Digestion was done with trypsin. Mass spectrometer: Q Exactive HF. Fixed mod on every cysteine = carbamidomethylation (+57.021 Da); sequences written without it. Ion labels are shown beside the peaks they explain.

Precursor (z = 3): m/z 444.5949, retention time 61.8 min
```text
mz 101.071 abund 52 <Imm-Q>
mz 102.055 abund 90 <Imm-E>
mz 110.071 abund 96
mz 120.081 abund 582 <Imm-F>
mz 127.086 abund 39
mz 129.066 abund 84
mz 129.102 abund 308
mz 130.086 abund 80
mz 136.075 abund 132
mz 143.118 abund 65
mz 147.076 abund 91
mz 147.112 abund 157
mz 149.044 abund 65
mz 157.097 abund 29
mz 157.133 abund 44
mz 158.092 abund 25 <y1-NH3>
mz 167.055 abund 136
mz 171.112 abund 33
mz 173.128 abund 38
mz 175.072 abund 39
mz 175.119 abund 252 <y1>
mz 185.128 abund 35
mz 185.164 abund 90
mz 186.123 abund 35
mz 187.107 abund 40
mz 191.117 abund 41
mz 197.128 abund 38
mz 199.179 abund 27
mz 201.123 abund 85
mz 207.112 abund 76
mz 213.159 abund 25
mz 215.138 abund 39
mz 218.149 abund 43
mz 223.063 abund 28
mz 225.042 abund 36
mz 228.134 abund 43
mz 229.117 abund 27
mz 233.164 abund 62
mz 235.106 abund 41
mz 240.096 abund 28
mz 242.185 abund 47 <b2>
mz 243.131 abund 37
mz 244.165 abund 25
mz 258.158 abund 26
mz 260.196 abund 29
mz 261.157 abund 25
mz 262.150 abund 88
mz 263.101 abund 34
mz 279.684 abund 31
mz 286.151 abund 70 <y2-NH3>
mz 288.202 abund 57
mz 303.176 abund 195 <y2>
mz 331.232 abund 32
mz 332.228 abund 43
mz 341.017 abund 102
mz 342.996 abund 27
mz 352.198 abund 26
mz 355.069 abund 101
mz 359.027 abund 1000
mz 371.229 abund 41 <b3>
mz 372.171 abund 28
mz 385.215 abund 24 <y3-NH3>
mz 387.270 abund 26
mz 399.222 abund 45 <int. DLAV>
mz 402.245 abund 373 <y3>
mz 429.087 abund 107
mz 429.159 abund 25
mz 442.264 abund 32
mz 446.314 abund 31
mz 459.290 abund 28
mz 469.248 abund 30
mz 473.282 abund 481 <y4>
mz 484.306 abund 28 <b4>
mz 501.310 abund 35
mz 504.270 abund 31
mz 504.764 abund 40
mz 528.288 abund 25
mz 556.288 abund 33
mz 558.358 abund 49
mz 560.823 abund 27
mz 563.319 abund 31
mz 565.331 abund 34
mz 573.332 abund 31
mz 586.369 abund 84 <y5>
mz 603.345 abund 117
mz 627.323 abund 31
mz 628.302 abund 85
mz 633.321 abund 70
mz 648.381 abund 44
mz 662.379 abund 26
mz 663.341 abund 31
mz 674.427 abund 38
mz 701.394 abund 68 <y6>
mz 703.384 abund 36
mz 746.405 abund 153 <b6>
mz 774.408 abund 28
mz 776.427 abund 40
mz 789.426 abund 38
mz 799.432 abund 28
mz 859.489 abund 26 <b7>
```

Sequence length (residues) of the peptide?
The peptide has 11 residues.

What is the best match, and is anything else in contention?
- IKELFDLAVQR (99%)

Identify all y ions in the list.
y1, y2, y3, y4, y5 and y6.

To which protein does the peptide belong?
Choline O-acetyltransferase (A0A7M7H8Z8), residues 545 to 555 (not unique: other genes encoding it, 1).

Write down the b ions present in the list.
b2, b3, b4, b6 and b7.